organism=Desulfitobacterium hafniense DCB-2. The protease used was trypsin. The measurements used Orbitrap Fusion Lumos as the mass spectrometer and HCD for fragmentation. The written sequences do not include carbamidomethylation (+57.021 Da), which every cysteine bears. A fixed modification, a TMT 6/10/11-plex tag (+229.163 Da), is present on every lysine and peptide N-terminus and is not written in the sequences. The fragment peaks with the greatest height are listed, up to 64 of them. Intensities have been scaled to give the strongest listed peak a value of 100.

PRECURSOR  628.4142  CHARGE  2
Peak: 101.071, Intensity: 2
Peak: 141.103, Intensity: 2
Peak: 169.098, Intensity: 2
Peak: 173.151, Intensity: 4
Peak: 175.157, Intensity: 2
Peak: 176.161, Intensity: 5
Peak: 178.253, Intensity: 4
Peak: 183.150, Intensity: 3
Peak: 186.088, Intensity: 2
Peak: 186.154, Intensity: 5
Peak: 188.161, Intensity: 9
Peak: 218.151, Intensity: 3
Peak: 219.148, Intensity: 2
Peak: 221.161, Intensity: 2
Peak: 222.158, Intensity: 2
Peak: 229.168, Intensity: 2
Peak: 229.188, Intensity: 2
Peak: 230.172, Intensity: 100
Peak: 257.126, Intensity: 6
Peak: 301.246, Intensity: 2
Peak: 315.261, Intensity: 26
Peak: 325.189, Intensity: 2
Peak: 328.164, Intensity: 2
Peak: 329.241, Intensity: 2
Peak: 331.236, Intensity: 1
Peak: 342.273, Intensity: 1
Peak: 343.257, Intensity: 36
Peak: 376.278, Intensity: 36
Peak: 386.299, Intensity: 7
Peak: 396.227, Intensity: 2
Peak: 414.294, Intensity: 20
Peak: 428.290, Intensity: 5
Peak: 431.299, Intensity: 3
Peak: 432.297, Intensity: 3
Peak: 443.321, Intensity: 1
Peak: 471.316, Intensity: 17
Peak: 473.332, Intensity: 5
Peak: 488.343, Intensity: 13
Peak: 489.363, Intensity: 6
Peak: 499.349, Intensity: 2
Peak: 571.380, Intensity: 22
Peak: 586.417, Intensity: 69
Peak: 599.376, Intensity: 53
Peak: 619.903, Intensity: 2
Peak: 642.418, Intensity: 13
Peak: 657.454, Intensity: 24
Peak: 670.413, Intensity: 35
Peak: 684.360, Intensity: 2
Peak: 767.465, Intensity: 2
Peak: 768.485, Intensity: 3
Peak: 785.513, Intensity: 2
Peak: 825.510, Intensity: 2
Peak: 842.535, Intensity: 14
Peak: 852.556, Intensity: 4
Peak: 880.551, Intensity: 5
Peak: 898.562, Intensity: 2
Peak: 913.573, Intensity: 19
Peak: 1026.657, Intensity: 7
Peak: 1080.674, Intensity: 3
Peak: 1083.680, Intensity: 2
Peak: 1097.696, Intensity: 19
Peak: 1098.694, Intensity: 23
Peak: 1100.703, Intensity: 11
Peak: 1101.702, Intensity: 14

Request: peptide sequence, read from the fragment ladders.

The neutral mass calculated from the precursor m/z 628.4142 and charge 2+ is 1254.814 Da.

y ions read from the C-terminal end; the starting point is water plus a proton (19.018):
y1 376.278: +357.260 = K(+229.16)
y2 489.363: +113.085 = L/I
y3 586.417: +97.054 = P
y4 657.454: +71.037 = A
y5 785.513: +128.059 = Q
y6 842.535: +57.022 = G
y7 913.573: +71.038 = A
From the final y ion to the full peptide (MH+): 342.25 = L/I with the terminal +229.16

Series: b; read from: N-terminus; start: a proton (1.007):
b1 343.257: +342.250 = L/I with the terminal +229.16
b2 414.294: +71.037 = A
b3 471.316: +57.022 = G
b4 599.376: +128.060 = Q
b5 670.413: +71.037 = A
b6 767.465: +97.052 = P
b7 880.551: +113.086 = L/I
Between the last b ion and the whole peptide (MH+ - H2O): 357.26 = K(+229.16)

The peptide LAGQAPLK is the match, with a theoretical mass of 1254.807 Da. The masses do not tell L from I, so that choice is not read from the ladders.

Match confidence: 0.99
Peak identities: imm(Q) at 101.071, int AP-28 at 141.103, int AP at 169.098, int GQ at 186.088, whole tag at 230.172, int AGQ at 257.126, a1 at 315.261, int AGQA at 328.164, b1 at 343.257, y1 at 376.278, a2 at 386.299, b2 at 414.294, a3 at 443.321, b3 at 471.316, y2 at 489.363, a4 at 571.380, y3 at 586.417, b4 at 599.376, precursor-17^2 at 619.903, a5 at 642.418, y4 at 657.454, b5 at 670.413, b6 at 767.465, y5-17 at 768.485, y5 at 785.513, y6-17 at 825.510, y6 at 842.535, a7 at 852.556, b7 at 880.551, y7 at 913.573